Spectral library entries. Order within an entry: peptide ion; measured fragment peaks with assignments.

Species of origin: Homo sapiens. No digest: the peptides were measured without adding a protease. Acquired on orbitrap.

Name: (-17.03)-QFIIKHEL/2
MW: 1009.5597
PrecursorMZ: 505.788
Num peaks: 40
74.061 6
84.045 5 a1
86.097 100 Imm-L/I
102.056 16 Imm-E
110.072 6 Imm-H
120.081 7 Imm-F
129.103 6
131.082 10
132.102 4 y1
136.076 14
159.077 7
165.055 7
182.082 12
197.129 3
229.156 6
231.120 14
243.134 11 y2-H2O
266.162 4 KH internal
267.109 7 HE internal
283.130 3
344.198 4 a3
372.193 7 b3
398.204 22 y3
508.290 5 y4-H2O
526.300 18 y4
622.284 4
639.384 13 y5
642.325 4
700.329 8
723.332 14
728.324 3
732.422 16 b6-H2O
750.429 4 b6
801.375 7
829.371 3
834.364 3
852.378 15
897.481 8
939.412 10
1010.572 10 prec
Confidence: near certain, 99%

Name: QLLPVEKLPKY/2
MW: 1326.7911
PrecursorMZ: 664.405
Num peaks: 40
101.070 6 a1
104.053 29
110.072 8
120.081 8
129.103 33
136.076 20 Imm-Y
165.055 11
169.134 12 PV-CO internal
182.082 18 y1
196.145 13
197.129 22 PV internal
214.156 44 a2
224.140 25 b2-H2O
225.123 9 b2-NH3
226.155 26 PK internal
240.135 6
242.150 52 b2
310.177 8 y2
313.121 5
326.171 10 PVE internal
337.224 15 b3-H2O
338.208 9 b3-NH3
355.235 43 b3
407.230 27 y3
454.268 25 PVEK internal
520.315 6 y4
549.341 23
567.351 71 PVEKL internal
648.409 6 y5
662.408 6
680.433 16
777.457 8 y6
792.500 16
882.510 5
883.510 11
885.557 6
973.575 100 y8
1014.552 8
1086.659 19 y9
1309.788 17
Confidence: near certain, 99%